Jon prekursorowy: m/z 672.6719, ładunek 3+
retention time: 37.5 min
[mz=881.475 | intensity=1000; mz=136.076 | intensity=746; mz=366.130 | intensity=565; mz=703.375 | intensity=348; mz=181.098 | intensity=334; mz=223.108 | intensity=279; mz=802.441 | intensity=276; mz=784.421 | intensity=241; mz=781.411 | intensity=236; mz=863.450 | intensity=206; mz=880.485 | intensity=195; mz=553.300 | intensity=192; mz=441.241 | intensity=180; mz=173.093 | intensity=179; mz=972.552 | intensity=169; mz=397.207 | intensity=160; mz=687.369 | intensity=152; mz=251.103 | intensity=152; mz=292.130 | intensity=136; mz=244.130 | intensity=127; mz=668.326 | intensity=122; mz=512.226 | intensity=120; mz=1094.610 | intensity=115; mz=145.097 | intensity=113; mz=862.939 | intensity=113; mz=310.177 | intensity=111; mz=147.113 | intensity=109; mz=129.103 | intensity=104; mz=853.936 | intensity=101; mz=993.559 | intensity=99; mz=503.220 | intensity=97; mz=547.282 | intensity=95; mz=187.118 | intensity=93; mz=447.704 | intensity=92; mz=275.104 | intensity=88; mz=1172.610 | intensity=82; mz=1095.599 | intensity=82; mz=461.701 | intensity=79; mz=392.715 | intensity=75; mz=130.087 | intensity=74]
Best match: YQGGHNAGHTLVIDGVSYK
P(correct): 99%
Elemental formula: C89H134N26O28 | Calculated monoisotopic mass: 2014.9861 Da | Precursor error: +3.9 ppm | Share of listed intensity explained: 41% | Backbone bonds with an ion: 10 of 18 | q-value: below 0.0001 | Species: Brucella abortus | Precursor neutral mass: 2014.994 Da
Fragment assignments: 129.103 -> y1-H2O, 130.087 -> y1-NH3, 136.076 -> imm(Y), 147.113 -> y1, 275.104 -> b2-NH3, 292.130 -> b2, 310.177 -> y2, 397.207 -> y3, 461.701 -> b9++, 503.220 -> b10-H2O++, 512.226 -> b10++, 553.300 -> y5, 668.326 -> y6, 781.411 -> y7, 853.936 -> y17-H2O++, 862.939 -> y17++, 863.450 -> y8-NH3, 880.485 -> y8, 993.559 -> y9, 1094.610 -> y10
Likely co-fragmented peptide: TAAEGLVGVAASGNK [z=2] - 173.093 -> b2, 244.130 -> b3, 547.282 -> y6, 703.375 -> y8, 802.441 -> y9, 972.552 -> y11

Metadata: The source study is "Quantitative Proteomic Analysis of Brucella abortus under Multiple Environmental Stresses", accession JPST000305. Derived from Brucella abortus. The sample: strain: 104-M; material: cells. Protein cleavage by trypsin. Which instrument? Q Exactive.